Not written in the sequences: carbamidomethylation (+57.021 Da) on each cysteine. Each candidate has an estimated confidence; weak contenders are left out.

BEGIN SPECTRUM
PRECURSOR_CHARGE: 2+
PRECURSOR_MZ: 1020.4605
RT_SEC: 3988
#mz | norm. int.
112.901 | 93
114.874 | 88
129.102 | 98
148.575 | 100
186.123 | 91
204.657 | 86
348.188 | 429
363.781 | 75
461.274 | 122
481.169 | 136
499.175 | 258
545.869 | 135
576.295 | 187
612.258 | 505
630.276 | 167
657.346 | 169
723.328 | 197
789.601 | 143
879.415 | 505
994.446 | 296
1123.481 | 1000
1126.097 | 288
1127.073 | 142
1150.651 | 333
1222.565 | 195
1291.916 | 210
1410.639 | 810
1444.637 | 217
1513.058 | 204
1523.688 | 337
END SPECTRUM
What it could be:
1. GTDGGELSTVEDGVM[Oxidation]DISNK | fairly high
Calculated monoisotopic mass: 2038.9001 Da
Mass error: +3.1 ppm
Bond coverage: 9 of 19
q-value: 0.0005
Species: Drosophila melanogaster
Assigned peaks: 348.188 -> y3+; 461.274 -> y4+; 576.295 -> y5+; 723.328 -> y6+; 879.415 -> y8+; 994.446 -> y9+; 1123.481 -> y10+; 1222.565 -> y11+; 1410.639 -> y13+; 630.276 -> b7+; 129.102 -> y1-H2O+; 499.175 -> b6-H2O+; 612.258 -> b7-H2O+

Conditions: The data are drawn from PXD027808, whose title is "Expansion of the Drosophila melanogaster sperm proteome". Sample species: Drosophila melanogaster. Recorded for this sample: strain: w1118; material: sperm from seminal vesicles; time: 7 days old; medium: cornmeal medium. Proteins were subjected to digestion with trypsin. Instrument of acquisition: Q Exactive.